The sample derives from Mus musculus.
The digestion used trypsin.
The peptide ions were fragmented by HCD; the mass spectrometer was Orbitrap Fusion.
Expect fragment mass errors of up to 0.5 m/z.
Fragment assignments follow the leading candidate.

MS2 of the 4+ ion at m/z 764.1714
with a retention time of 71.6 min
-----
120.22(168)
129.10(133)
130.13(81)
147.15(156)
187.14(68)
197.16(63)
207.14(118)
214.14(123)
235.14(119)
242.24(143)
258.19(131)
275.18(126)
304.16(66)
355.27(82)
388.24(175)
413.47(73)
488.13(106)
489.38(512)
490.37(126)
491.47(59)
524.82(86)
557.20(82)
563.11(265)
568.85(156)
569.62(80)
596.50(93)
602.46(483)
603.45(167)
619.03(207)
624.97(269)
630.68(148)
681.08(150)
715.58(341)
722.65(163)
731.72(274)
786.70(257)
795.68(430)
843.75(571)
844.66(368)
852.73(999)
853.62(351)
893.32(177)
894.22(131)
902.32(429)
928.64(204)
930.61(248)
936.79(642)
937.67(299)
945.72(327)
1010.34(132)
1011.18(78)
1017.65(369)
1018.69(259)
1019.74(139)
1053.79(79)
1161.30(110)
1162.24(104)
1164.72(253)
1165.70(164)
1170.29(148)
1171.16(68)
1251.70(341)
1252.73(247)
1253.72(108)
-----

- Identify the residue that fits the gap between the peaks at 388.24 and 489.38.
  The spacing of 101.14 matches threonine (T), whose residue mass is 101.05.

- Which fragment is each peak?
  147.15 -> y1; 275.18 -> y2; 388.24 -> y3; 489.38 -> y4; 602.46 -> y5; 715.58 -> y6; 930.61 -> y8; 1017.65 -> y9; 1164.72 -> y10; 1251.70 -> y11; 242.24 -> b2; 355.27 -> b3; 681.08 -> b11^2; 731.72 -> b12^2; 795.68 -> b13^2; 852.73 -> b14^2; 568.85 -> b14^3; 902.32 -> b15^2; 945.72 -> b16^2; 1170.29 -> b20^2; 258.19 -> y2-NH3; 413.47 -> y7-H2O^2; 786.70 -> b13-H2O^2; 936.79 -> b16-H2O^2; 1010.34 -> b17-H2O^2; 1053.79 -> b18-H2O^2; 1161.30 -> b20-H2O^2; 214.14 -> a2; 843.75 -> y7 or b14-H2O^2; 120.22 -> F immonium; 490.37 -> y4 iso1; 603.45 -> y5 iso1; 1018.69 -> y9 iso1; 1165.70 -> y10 iso1; 1252.73 -> y11 iso1

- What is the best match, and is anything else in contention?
  - QLLKEQLQHLETQNVSFSSQILTLQK | near certain

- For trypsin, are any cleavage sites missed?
  The number of missed sites is 1: after K4.

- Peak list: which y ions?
  y1, y2, y3, y4, y5, y6, y8, y9, y10 and y11.